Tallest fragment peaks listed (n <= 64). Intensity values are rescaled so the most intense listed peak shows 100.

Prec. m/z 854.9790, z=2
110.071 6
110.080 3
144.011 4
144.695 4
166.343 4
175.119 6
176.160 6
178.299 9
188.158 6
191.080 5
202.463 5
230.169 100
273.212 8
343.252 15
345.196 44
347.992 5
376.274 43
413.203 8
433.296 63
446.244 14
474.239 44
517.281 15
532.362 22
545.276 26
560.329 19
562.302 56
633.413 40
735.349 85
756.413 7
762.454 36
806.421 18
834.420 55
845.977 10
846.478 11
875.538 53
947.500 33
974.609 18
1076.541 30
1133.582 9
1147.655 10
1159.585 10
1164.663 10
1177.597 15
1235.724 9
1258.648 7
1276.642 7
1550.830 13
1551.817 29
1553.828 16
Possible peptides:
- (tmt)-DEAW(kyn)VLETVGK(tmt)	fairly confident
Formula: C71[13C]8H127N15[15N]2O24; Explained intensity: 75%; Backbone bonds with an ion: 10 of 10; From protein: Secernin-1 (Scrn1, Q9CZC8); Taxon: Mus musculus; Precursor neutral mass: 1707.943 Da; Order taken from the database: none
What each peak is:
| m/z | ion |
|---|---|
| 230.169 | cleaved tag |
| 345.196 | b1 |
| 376.274 | y1 |
| 433.296 | y2 |
| 446.244 | a2 |
| 474.239 | b2 |
| 517.281 | a3 |
| 532.362 | y3 |
| 545.276 | b3 |
| 633.413 | y4 |
| 735.349 | b4 |
| 762.454 | y5 |
| 806.421 | a5 |
| 834.420 | b5 |
| 845.977 | prec-H2O 2+ |
| 846.478 | prec-H2O 2+ 13C |
| 875.538 | y6 |
| 947.500 | b6 |
| 974.609 | y7 |
| 1076.541 | b7 |
| 1147.655 | y8-NH3 |
| 1159.585 | b8-H2O |
| 1177.597 | b8 |
| 1235.724 | y9 |
| 1258.648 | b9-H2O |

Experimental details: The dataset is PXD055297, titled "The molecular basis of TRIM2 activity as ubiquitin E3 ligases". Species listed for the study: Homo sapiens and Mus musculus. Recorded for this sample: method: TMT isobaric labelling, high pH reversed-phase fractionation, nanoLC-MS/MS DDA; fraction: fraction 11. Proteins were subjected to digestion with trypsin. The fragmentation method was HCD.